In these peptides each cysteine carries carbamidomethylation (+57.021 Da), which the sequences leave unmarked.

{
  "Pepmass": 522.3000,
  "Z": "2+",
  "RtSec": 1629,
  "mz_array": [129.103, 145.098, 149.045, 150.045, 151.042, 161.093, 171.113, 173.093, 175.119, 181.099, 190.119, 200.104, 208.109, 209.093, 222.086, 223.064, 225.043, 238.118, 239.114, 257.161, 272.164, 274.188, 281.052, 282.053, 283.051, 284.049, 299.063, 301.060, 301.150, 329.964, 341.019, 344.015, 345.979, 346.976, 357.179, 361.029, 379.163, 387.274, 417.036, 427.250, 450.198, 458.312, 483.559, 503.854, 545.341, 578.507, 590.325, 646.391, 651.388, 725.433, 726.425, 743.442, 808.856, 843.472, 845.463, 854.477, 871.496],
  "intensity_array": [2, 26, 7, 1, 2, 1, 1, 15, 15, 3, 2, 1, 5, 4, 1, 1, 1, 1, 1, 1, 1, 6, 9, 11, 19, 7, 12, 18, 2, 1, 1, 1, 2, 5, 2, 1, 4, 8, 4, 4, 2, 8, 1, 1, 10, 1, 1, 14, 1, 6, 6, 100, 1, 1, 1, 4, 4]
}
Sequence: TAQPTSAIVR
Est. probability: 0.90
Not ruled out: none
Mass error: +8.0 ppm
From protein: Cyclic AMP-dependent transcription factor ATF-2 (ATF2, P15336)
Position in protein: 156-165
Species: Homo sapiens
Observed mass: 1042.585 Da
Explained peaks: 145.098 -> a2; 173.093 -> b2; 175.119 -> y1; 200.104 -> int(AQ); 257.161 -> y2-NH3; 272.164 -> int(SAI); 274.188 -> y2; 301.150 -> b3; 357.179 -> int(PTSA); 387.274 -> y3; 427.250 -> y8-H2O++; 458.312 -> y4; 545.341 -> y5; 646.391 -> y6; 725.433 -> y7-H2O; 743.442 -> y7; 854.477 -> y8-NH3; 871.496 -> y8

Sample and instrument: Material from Homo sapiens was analysed. The data were collected using HCD fragmentation.